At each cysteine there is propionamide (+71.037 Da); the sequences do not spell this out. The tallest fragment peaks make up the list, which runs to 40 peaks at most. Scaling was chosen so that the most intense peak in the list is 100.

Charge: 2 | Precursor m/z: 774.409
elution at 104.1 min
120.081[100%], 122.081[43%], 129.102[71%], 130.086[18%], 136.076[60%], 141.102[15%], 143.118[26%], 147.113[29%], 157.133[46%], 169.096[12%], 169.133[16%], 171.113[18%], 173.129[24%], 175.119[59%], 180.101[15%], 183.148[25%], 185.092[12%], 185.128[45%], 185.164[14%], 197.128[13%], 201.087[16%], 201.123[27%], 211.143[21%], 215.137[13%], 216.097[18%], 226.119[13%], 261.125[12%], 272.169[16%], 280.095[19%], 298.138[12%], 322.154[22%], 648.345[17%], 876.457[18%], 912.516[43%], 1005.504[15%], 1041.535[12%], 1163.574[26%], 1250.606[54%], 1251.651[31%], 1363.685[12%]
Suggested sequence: ALISGTEEVLQTMR [99%]
Modified residues: none
Chemical formula: C65H114N18O23S
Monoisotopic mass: 1546.8025 Da
Intensity explained: 27%
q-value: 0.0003
Order not shown by the fragments: A1-L2, G5-T6, E8-V9, L10-M13
Peaks accounted for:
- 175.119: y1
- 648.345: y5
- 876.457: y7
- 1005.504: y8
- 1163.574: y10
- 1250.606: y11
- 1363.685: y12
- 185.128: b2
- 157.133: a2

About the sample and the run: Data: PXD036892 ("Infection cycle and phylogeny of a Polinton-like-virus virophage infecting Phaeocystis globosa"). Sample details: method: Q Exactive HF. The digest was prepared with trypsin. The experiment used HCD for fragmentation.